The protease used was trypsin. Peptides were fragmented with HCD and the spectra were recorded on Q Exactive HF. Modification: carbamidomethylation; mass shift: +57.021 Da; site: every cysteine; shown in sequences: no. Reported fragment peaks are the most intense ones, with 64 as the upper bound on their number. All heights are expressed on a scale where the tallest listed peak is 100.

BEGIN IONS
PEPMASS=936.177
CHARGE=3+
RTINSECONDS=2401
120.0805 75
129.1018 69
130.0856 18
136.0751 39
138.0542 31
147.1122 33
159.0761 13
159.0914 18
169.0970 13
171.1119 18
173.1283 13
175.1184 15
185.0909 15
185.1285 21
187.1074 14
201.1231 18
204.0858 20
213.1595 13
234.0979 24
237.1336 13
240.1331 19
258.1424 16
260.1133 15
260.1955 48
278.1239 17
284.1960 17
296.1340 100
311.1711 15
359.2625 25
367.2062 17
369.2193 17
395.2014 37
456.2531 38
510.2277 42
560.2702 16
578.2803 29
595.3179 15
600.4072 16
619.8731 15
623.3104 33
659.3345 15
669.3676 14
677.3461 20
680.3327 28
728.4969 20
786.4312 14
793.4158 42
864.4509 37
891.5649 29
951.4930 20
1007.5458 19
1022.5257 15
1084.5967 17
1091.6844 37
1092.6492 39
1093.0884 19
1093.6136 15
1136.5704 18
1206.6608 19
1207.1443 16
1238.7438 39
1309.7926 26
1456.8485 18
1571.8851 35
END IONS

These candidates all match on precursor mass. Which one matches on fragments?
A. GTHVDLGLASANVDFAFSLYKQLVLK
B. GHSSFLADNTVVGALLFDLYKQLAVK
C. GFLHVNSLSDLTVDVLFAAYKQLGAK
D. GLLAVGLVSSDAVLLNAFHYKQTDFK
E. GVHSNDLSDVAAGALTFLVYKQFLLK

A - GTHVDLGLASANVDFAFSLYKQLVLK.

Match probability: 99%
Interpreted peaks: 147.11 y(1), 260.20 y(2), 359.26 y(3), 600.41 y(5), 728.50 y(6), 891.56 y(7), 1091.68 y(9), 1238.74 y(10), 619.87 y(10)^2+, 1309.79 y(11), 1456.85 y(12), 1571.89 y(13), 786.43 y(13)^2+, 1007.55 y(18)^2+, 1206.66 y(22)^2+, 159.08 b(2), 296.13 b(3), 395.20 b(4), 510.23 b(5), 623.31 b(6), 680.33 b(7), 793.42 b(8), 864.45 b(9), 951.49 b(10), 1022.53 b(11), 1136.57 b(12), 129.10 y(1)-H2O, 130.09 y(1)-NH3, 278.12 b(3)-H2O, 560.27 b(12)-NH3^2+, 367.21 a(4), 595.32 a(6), 171.11 int. LG, 173.13 int. SL-CO, 185.13 int. LA, 201.12 int. SL, 213.16 int. LV, 237.13 int. HV, 284.20 int. LGL, 120.08 immonium F, 136.08 immonium Y